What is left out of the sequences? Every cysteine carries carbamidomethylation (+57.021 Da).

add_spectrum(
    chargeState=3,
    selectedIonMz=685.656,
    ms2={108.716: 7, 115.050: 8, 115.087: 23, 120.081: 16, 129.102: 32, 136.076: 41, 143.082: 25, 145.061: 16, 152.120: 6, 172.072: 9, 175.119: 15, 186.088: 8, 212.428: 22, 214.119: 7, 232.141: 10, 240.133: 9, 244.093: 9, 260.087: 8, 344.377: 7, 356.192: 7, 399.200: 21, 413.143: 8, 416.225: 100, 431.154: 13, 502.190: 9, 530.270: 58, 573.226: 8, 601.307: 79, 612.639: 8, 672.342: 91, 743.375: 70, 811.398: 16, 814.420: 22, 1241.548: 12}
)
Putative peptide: KEFYTAAGGGSGDAAAANPSGR
Conf.: probable
Other contenders: nothing close
PTMs: none
Molecular formula: C86H131N27O32
Share of listed intensity explained: 84%
Backbone bonds with an ion: 9 of 21
Source protein: Lipopolysaccharide export system protein LptA (lptA, Q0KEN2)
Species: Cupriavidus necator
Neutral mass: 2053.946 Da
Order taken from the database: K1-A7, G8-D13, P19-S20
Peak assignments:
mz,ion
115.05,GG internal
115.09,AA-CO internal
120.08,imm F
136.08,imm Y
143.08,AA internal
145.06,GS internal
172.07,GGG internal
175.12,y_1
186.09,AN internal
214.12,AAA internal
232.14,y_2
240.13,b_2-H2O
244.09,GDA internal
260.09,SGD internal
399.20,y_4-NH3
416.23,y_4
530.27,y_5
601.31,y_6
672.34,y_7
743.38,y_8
811.40,b_7
814.42,y_9
1241.55,b_13

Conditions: Sample organism: Cupriavidus necator H16. Conditions of this sample: strain: Re2058/pCB113 (derived from H16); material: promoter pull-down eluate from crude protein extract; medium: mineral salts medium with canola oil and urea; treatment: promoter DNA pull-down. Proteins were proteolysed with trypsin. MS used: Q Exactive HF. Fragments with a clear isotope pattern were recalculated as singly charged ions.